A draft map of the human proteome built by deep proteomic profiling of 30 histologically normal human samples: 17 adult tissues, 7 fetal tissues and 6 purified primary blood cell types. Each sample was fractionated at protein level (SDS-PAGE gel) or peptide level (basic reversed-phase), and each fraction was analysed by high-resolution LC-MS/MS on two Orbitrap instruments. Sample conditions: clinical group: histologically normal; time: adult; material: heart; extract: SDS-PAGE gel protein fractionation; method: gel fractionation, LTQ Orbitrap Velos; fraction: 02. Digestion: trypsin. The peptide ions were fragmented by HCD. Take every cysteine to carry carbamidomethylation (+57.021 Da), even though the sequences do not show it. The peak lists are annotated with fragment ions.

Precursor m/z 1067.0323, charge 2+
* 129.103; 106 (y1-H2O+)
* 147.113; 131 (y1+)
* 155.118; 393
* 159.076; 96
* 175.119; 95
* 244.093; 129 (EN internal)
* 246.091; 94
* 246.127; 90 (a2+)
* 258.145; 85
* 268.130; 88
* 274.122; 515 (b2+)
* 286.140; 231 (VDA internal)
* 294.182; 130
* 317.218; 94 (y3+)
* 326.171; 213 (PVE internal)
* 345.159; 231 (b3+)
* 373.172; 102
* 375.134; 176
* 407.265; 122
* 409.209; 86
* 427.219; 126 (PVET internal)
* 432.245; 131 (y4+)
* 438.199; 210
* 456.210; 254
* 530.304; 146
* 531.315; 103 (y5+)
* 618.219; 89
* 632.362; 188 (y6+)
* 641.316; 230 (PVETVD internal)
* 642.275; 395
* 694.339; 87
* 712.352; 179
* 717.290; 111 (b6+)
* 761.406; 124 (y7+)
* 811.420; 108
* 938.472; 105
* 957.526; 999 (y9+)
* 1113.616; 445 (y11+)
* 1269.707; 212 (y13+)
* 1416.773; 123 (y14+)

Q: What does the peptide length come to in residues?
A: The peptide is 20 residues long.

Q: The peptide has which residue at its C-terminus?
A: That is lysine (K).

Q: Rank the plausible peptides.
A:
  (carb)-VMAENEFGVGVPVETVDAVK (0.99)